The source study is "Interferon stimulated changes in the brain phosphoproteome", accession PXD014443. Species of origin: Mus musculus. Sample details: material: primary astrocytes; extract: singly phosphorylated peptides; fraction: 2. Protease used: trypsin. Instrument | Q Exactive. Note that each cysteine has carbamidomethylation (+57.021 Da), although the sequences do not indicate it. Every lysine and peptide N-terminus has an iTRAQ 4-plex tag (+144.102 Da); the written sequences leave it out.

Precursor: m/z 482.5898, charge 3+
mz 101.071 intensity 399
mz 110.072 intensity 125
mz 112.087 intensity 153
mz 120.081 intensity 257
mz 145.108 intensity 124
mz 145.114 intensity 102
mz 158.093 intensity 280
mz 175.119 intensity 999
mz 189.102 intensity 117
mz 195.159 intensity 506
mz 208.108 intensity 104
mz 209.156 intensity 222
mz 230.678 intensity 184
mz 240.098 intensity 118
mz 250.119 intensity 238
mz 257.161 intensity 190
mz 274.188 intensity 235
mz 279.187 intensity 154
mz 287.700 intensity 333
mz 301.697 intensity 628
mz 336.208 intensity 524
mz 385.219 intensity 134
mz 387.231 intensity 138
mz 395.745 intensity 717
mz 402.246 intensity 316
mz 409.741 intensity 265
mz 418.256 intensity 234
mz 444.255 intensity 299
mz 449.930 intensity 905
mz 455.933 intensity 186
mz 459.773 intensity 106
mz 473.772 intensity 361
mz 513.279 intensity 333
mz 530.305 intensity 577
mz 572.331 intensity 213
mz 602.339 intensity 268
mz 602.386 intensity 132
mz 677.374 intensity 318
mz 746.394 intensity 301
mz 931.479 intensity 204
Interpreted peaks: {"y1 +R": 175.119, "y2 +V": 274.188, "y3 +Q": 402.246, "y4 +Q": 530.305, "y5 +F": 677.374, "b1++ +K": 209.156, "b3 +AN": 602.386, "b3++": 301.697, "y1-NH3": 158.093, "y2-NH3": 257.161, "y3-NH3": 385.219, "y4-NH3": 513.279, "y6-H3PO4": 746.394, "y8-H3PO4": 931.479, "b4-H3PO4++": 336.208, "b5-H3PO4++": 409.741, "b6-H3PO4++": 473.772, "parent-H3PO4+++": 449.930, "imm Q": 101.071, "imm R-NH3": 112.087, "imm F": 120.081, "whole tag": 145.108}
Best match: KANS[Phospho]FQQVR
Reliability: very high
PTMs: phosphorylation on S4
Calculated monoisotopic mass: 1444.7431 Da
Matched intensity: 65%
Backbone bonds with an ion: 7 of 8
From protein: High affinity immunoglobulin gamma Fc receptor I (Fcgr1, P26151)
Organism: Mus musculus
Measured neutral mass: 1444.748 Da
Residues the ladder does not order: A2-N3